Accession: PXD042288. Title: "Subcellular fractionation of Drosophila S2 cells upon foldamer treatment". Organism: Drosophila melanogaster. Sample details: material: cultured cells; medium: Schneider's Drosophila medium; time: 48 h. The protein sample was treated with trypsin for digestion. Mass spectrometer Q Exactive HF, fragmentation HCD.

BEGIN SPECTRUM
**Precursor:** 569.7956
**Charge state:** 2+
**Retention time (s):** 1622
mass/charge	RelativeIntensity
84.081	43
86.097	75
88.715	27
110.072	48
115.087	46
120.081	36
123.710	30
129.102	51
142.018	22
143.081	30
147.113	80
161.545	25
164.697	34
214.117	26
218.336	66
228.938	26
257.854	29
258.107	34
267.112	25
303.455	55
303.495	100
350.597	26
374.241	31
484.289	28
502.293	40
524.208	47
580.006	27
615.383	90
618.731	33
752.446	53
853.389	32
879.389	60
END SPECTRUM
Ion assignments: [(147.113, "y1"), (374.241, "y3"), (502.293, "y4"), (615.383, "y5"), (752.446, "y6"), (143.081, "b2"), (258.107, "b3"), (524.208, "b5"), (879.389, "b8"), (129.102, "y1-H2O"), (484.289, "y4-H2O"), (115.087, "a2"), (84.081, "immonium K-NH3"), (86.097, "immonium L/I"), (110.072, "immonium H")]
Likeliest peptide: AADEHLQNLK
Estimated probability: 0.99
Calculated mass: 1137.5778 Da
Precursor mass error: -1.0 ppm
Backbone bonds with an ion: 8 of 9
Source protein: Vinculin (Vinc, O46037)
Protein positions: 576-585
Observed mass: 1137.577 Da
Order taken from the database: none